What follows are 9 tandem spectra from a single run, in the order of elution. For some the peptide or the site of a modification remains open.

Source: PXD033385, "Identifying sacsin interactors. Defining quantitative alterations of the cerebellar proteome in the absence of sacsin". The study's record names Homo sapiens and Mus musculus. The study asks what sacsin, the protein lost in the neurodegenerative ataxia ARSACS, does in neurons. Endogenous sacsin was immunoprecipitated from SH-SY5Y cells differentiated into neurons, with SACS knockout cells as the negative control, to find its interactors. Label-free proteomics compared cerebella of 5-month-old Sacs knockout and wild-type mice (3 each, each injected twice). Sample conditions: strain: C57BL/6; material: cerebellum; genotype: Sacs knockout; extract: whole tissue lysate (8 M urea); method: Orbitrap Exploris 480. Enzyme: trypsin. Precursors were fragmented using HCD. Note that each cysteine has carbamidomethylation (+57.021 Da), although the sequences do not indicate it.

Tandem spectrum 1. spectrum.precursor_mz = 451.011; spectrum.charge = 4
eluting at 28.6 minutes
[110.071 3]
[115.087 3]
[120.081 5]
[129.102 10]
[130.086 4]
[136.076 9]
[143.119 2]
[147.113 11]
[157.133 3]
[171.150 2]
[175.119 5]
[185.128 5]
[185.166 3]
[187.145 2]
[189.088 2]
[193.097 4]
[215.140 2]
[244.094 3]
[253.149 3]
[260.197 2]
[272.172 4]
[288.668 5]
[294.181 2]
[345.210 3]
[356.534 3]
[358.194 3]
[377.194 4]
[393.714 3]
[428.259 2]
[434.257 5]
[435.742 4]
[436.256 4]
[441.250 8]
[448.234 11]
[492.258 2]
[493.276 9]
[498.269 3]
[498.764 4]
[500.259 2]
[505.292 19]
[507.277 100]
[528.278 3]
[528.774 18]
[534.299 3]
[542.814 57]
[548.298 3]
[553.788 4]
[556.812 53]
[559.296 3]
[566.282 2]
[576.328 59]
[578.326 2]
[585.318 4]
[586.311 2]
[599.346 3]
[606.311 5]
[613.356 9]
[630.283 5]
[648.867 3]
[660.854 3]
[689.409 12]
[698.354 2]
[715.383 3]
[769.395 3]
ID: no peptide assigned

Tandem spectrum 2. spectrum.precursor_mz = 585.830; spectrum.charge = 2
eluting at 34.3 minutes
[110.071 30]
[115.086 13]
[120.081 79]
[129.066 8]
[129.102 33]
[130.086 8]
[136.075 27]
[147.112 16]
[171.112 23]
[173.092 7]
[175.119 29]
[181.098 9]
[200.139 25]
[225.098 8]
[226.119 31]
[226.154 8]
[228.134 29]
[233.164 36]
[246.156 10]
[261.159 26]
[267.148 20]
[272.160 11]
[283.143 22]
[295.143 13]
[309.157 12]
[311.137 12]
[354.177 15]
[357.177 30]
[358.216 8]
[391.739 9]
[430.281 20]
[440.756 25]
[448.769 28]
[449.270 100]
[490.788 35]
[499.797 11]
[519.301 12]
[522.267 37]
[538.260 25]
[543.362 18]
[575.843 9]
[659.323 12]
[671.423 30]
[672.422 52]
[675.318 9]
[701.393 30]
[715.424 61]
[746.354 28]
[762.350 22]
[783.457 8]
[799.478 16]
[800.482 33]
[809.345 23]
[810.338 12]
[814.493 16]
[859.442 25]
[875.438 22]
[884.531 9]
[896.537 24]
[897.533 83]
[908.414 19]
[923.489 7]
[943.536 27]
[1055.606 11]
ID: NIEVPFKPAR
Match confidence: 0.40
Other candidates: none found
Assignments:
imm. F: 120.081
y1: 175.119
a2: 200.139
b2: 228.134
y2: 246.156
b3: 357.177
y6 2+: 358.216
y6: 715.424
y7: 814.493
y8: 943.536

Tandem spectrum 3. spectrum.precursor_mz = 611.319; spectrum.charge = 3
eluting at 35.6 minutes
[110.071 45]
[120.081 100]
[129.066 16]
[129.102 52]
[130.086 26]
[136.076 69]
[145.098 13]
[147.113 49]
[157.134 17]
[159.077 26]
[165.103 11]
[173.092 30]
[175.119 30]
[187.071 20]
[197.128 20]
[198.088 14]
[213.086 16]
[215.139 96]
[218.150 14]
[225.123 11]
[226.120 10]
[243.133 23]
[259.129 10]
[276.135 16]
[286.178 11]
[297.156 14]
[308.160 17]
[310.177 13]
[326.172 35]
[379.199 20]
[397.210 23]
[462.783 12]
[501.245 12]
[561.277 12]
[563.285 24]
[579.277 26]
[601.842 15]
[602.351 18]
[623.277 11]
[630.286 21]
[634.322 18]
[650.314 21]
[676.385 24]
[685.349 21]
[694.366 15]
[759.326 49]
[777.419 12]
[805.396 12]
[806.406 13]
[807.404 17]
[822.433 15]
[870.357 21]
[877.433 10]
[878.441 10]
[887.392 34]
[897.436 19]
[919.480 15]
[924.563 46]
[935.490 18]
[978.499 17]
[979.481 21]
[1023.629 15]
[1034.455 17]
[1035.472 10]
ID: KLAEENPDLQEAYIAK
Match confidence: 0.90
Other candidates: none found
Explained intensity: 22%
Bond coverage: 7 of 15
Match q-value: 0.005
Assignments:
y1-H2O: 129.102
y1-NH3: 130.086
imm. Y: 136.076
y1: 147.113
y2: 218.150
b10-NH3 2+: 561.277
b11 2+: 634.322
b6: 685.349
y6: 694.366
y7-NH3: 805.396
y7: 822.433
b8: 897.436
Apparently also in the isolation window: DAFQEEYYR, 2+, precursor 610.76. Ions: y1 175.119, b2 187.071, y3 501.245, y4 630.286, y5 759.326, y6 887.392, y7 1034.455

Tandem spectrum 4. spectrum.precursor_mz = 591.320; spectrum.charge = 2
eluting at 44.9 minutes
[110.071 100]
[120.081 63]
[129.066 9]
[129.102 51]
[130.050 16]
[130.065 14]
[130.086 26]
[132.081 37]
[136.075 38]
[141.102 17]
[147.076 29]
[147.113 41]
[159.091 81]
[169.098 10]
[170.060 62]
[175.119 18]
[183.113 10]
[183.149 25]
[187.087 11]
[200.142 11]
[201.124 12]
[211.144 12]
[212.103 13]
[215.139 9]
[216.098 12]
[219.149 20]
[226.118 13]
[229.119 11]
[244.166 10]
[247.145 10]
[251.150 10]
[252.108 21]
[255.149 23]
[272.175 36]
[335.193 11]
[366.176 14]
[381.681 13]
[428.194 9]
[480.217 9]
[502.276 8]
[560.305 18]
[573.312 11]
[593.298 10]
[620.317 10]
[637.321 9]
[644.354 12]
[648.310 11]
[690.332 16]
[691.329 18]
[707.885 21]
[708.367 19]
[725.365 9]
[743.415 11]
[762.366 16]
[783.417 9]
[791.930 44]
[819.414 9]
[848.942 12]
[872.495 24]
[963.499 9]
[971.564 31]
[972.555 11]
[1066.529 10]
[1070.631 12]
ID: no confident match
A peptide near this m/z would explain some peaks: WIDIHNPATNEVVGRVPQSTK, 4+, precursor 591.06. Ions: y1 147.113, y3 335.193, y5 560.305, y8 872.495, y9 971.564, y10 1070.631

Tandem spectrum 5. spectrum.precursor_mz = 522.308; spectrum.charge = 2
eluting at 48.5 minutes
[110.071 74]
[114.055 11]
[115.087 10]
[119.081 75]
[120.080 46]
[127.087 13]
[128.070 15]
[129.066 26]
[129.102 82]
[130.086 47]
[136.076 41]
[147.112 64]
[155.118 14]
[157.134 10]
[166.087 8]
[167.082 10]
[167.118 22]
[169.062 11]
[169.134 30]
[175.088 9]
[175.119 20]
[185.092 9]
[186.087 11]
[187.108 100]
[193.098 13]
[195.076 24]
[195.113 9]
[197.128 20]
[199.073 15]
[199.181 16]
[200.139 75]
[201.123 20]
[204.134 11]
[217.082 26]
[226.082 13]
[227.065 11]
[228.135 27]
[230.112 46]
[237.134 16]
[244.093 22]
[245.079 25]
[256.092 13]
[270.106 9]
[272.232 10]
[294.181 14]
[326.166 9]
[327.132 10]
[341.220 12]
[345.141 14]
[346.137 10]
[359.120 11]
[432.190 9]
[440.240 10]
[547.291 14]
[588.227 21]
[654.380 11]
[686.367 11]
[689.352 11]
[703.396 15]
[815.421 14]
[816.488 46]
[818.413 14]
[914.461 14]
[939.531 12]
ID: no confident match

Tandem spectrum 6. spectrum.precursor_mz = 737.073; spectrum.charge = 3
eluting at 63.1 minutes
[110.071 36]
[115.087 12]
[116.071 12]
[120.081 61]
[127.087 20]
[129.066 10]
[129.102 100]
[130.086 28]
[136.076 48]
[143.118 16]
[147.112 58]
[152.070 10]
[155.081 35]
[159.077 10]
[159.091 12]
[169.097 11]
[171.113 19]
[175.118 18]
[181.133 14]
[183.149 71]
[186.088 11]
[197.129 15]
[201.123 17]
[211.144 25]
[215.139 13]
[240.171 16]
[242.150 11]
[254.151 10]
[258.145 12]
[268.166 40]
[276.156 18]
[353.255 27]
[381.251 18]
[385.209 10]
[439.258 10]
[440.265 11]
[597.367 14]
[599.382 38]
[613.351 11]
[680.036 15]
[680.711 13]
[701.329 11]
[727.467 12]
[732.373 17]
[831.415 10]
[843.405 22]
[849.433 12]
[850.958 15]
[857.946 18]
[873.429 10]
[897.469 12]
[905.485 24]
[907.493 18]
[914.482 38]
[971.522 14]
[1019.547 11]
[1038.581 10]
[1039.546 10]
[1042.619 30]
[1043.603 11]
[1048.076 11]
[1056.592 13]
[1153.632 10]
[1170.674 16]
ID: unassigned

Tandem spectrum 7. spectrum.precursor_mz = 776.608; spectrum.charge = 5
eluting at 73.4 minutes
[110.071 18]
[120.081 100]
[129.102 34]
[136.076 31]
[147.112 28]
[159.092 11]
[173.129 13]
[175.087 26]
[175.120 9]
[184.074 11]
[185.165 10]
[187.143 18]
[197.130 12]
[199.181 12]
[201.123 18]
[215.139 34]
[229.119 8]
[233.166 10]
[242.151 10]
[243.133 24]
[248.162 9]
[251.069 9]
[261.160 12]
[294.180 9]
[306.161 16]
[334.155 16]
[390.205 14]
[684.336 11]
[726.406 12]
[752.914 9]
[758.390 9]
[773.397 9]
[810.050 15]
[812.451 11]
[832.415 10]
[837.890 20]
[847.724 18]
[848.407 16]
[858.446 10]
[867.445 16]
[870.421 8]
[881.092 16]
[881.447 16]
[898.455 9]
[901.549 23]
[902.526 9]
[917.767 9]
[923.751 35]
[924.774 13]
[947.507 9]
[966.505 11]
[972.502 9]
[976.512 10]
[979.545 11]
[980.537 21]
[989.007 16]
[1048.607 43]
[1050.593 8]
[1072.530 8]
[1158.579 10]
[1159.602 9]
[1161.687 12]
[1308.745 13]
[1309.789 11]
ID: not identified

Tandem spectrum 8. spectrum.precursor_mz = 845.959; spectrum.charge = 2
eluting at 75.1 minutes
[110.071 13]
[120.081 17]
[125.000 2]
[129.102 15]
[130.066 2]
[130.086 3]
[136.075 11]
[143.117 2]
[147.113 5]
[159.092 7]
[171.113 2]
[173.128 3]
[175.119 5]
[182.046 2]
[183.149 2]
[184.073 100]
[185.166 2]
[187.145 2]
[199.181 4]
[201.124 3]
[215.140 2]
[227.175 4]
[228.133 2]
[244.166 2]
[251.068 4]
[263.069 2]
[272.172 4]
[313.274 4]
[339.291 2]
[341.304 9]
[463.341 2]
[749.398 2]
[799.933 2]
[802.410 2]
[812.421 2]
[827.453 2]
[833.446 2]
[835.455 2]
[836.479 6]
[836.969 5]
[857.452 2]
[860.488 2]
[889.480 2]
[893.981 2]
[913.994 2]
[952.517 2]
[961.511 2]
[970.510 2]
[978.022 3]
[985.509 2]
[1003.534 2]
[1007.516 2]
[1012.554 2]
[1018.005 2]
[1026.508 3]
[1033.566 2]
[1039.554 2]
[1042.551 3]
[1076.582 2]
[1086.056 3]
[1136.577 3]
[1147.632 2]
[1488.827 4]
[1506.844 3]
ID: unknown

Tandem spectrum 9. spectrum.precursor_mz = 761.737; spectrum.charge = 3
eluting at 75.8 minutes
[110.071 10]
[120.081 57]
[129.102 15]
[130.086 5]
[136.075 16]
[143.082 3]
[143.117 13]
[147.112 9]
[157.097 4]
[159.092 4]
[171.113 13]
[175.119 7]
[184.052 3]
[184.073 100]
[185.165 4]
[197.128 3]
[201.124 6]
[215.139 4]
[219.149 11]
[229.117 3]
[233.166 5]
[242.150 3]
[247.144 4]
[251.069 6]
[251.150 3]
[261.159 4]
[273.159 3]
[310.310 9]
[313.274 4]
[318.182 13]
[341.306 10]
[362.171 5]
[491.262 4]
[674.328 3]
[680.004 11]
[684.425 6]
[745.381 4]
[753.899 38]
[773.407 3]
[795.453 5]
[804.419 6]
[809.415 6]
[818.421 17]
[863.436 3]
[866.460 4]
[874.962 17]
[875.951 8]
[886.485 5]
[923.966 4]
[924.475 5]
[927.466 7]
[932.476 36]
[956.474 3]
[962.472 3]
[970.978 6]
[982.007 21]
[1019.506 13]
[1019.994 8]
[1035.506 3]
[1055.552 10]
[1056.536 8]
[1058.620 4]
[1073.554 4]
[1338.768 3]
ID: none found